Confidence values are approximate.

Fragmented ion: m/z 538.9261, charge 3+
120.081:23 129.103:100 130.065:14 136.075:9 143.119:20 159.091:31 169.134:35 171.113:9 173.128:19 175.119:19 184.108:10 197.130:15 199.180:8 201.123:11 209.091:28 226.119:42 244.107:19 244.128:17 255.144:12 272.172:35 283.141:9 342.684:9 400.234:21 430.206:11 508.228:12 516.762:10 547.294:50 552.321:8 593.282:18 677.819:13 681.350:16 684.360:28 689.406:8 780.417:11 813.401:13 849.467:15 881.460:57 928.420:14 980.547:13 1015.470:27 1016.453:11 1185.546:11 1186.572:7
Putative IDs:
- DKWGLSDEHFQPR - near certain
Modified residues: none
Chemical formula: C72H103N21O22
Calculated monoisotopic mass: 1613.7587 Da
Error: -1.4 ppm
Intensity explained: 56%
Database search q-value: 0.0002
From protein: Cartilage associated protein (Crtap, A0A096MK61)
Protein positions: 345-357
Marked peaks:
120.081: F immonium
143.119: internal-GL-CO
159.091: W immonium
171.113: internal-GL
173.128: internal-LS-CO
175.119: y1
201.123: internal-LS
226.119: b2-H2O
244.107: internal-WG
244.128: b2
255.144: y2-NH3
272.172: y2
342.684: y5++
400.234: y3
430.206: b3
508.228: y8++
547.294: y4
593.282: y10++
677.819: y11-NH3++
684.360: y5
813.401: y6
928.420: y7
1015.470: y8
1185.546: y10

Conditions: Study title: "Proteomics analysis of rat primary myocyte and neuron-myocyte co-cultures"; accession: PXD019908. Material from Rattus norvegicus was analysed. Sample details: material: neonatal cardiomyocyte and sympathetic neuron co-culture cells; treatment: co-culture with sympathetic stellate neurons. Protein digestion was performed with trypsin. Spectra from Q Exactive.